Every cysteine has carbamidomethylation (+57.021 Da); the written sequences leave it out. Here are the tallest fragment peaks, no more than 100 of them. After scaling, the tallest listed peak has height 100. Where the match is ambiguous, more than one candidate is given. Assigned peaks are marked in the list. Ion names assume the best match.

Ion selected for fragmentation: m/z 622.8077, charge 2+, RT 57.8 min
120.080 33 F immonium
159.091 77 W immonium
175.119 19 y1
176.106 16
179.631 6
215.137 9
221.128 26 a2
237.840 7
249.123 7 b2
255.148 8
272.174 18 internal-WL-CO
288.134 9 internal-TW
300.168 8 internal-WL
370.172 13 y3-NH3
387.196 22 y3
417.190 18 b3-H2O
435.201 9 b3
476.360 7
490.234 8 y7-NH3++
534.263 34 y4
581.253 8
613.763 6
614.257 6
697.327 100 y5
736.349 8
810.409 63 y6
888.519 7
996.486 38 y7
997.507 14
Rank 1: FTWLYFPDR [0.99]
Theoretical neutral mass: 1243.6026 Da; Cleavages seen: 6 of 8; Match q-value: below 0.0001; Protein: Amine oxidase domain-containing protein (glf-1, G5ECS4)

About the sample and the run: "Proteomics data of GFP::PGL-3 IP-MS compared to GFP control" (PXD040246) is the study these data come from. Organism(s): Caenorhabditis elegans. Proteolytic enzyme: trypsin. Fragmentation was carried out by HCD, with Orbitrap Exploris 480 as the instrument.